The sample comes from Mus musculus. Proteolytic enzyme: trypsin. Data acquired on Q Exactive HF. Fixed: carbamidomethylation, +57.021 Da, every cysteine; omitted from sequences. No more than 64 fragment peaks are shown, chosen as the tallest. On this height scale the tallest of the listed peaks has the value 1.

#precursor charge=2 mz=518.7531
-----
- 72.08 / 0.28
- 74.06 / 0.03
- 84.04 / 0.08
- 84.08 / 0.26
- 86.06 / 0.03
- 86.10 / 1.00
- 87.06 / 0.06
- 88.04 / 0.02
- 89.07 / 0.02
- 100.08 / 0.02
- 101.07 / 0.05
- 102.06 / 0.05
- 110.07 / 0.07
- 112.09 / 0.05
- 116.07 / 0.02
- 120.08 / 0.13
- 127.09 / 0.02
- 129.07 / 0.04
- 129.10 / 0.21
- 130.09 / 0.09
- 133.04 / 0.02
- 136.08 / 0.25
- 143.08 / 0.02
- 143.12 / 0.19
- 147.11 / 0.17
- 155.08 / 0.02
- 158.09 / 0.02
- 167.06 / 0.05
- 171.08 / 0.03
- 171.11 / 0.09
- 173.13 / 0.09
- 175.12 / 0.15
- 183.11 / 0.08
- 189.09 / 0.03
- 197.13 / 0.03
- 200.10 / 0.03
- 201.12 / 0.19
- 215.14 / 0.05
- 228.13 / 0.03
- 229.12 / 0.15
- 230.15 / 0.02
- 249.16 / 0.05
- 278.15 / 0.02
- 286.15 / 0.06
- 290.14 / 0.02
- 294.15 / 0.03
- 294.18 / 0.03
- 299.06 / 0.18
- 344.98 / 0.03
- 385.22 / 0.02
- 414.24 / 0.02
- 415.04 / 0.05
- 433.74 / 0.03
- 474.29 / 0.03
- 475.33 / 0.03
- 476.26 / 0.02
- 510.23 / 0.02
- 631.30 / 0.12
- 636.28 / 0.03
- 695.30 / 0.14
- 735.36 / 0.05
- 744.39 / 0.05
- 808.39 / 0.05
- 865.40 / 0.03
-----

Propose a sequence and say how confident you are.
LDIGNTEM(+15.99)K
Estimated probability: 95%

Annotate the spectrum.
  74.06 T immonium
  84.04 E-H2O immonium
  84.08 K-NH3 immonium
  86.10 L/I immonium
  87.06 N immonium
  88.04 D immonium
  102.06 E immonium
  129.10 y1-H2O
  130.09 y1-NH3
  147.11 y1
  201.12 a2
  229.12 b2
  230.15 y2-CH4SO
  294.15 y2
  631.30 y6-CH4SO
  695.30 y6
  744.39 y7-CH4SO
  808.39 y7

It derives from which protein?
B-cell receptor-associated protein 31 (Bcap31, Q61335), residues 168 to 176.

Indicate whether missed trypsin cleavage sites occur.
Missed sites: 0.

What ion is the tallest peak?
Ion: L/I immonium. m/z: 86.10. Corresponds to the immonium ion of leucine or isoleucine.